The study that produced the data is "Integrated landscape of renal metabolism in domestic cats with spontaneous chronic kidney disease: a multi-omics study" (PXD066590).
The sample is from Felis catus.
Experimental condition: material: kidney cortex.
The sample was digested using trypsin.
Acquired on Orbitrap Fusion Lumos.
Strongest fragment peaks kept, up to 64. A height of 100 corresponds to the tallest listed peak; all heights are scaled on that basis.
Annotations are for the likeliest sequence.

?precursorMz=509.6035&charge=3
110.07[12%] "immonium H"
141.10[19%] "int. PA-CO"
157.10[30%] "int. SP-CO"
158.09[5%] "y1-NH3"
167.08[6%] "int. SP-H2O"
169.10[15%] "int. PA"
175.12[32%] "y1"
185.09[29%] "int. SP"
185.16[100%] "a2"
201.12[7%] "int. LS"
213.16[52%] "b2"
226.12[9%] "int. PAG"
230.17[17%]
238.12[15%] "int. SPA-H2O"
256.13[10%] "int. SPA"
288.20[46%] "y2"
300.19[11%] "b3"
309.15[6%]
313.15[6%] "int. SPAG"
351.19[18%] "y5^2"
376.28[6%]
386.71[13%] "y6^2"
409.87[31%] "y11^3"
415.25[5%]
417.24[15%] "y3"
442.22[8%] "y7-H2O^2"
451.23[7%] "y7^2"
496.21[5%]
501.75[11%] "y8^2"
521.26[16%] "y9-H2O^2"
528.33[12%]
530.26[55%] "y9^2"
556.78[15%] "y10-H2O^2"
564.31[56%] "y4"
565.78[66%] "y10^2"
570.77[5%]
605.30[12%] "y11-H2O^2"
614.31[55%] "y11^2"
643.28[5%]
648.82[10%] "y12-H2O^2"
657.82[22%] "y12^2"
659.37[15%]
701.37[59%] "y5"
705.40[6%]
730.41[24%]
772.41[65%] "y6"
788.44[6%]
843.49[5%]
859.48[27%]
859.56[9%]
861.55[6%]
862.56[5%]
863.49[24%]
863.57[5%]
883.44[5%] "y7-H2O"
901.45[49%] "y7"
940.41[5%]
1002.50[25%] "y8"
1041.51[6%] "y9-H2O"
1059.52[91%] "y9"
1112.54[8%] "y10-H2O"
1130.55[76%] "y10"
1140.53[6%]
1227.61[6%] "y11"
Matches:
1. VLSPAGTEAHFELR [99%]
Modifications: none
Formula: C68H107N19O21
Calculated monoisotopic mass: 1525.7889 Da
Backbone bonds with an ion: 12 of 13
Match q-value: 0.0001
Species: Felis catus
Precursor neutral mass: 1525.789 Da
Residues whose order the peaks leave open: V1-L2